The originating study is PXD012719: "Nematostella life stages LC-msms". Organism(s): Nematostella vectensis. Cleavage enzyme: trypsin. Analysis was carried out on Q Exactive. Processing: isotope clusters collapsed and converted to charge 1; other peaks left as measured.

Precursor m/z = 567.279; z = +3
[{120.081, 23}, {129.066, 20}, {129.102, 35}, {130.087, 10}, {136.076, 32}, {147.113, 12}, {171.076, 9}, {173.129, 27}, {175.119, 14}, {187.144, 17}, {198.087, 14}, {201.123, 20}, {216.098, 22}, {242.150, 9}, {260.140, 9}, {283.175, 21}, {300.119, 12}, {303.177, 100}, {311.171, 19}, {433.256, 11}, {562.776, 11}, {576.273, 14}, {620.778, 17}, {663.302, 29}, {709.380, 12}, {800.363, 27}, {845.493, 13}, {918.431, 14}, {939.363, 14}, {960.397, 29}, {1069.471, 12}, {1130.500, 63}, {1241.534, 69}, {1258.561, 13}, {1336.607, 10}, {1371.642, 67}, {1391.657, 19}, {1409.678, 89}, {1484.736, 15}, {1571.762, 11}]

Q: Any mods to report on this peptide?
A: Yes, list carbamidomethylation on C9.

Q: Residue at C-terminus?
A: R (arginine).

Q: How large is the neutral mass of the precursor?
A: 1698.815 Da, i.e. (m/z − 1.00728) × 3.

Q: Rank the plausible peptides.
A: GASLLQGLC(+57.02)HSGTDQR, probability 0.99

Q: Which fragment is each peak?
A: 175.119 (y1), 303.177 (y2), 576.273 (y5), 663.302 (y6), 800.363 (y7), 960.397 (y8), 1130.500 (y10), 1258.561 (y11), 1371.642 (y12), 1484.736 (y13), 1571.762 (y14), 129.066 (b2), 216.098 (b3), 562.776 (b11^2), 1241.534 (y11-17), 620.778 (y11-18^2), 198.087 (b3-18), 311.171 (b4-18), 173.129 (internal-SL-28), 201.123 (internal-SL), 242.150 (internal-LQ)

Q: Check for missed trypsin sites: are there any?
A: None.

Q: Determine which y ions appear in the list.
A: y1, y2, y5, y6, y7, y8, y10, y11, y12, y13 and y14.